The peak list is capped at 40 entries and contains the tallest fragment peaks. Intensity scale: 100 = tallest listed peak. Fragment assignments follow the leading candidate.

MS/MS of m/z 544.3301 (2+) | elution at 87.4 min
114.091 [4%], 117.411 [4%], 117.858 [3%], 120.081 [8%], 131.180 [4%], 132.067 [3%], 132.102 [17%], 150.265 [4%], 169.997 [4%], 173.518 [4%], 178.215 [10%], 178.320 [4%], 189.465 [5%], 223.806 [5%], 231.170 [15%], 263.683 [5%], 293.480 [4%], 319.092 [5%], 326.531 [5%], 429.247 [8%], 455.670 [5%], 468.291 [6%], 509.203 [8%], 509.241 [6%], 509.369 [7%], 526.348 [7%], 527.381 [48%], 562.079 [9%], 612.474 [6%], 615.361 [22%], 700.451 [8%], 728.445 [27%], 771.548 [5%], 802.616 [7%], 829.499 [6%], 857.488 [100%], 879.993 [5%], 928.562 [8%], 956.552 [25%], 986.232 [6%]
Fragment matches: {"132.102": "y1", "231.170": "y2", "468.291": "b4", "615.361": "b5", "728.445": "b6", "857.488": "b7", "429.247": "b7^2", "956.552": "b8", "114.091": "y1-H2O", "700.451": "a6", "928.562": "a8", "120.081": "imm F"}
Peptide matches:
1) RPTLFLEVI (very high)
Intensity explained: 56%
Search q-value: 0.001
Measured neutral mass: 1086.646 Da

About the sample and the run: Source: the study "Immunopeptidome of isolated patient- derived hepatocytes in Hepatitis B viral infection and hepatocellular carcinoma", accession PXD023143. Sampled organism(s): Homo sapiens. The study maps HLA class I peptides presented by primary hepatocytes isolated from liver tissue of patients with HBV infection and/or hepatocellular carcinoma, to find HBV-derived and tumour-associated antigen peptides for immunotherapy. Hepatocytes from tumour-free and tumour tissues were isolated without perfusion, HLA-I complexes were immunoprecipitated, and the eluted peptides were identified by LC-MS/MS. Sample details: extract: HLA-I bound peptides (immunoprecipitation). Protease digestion: not performed. MS instrument: Orbitrap Fusion Lumos | fragmentation: HCD.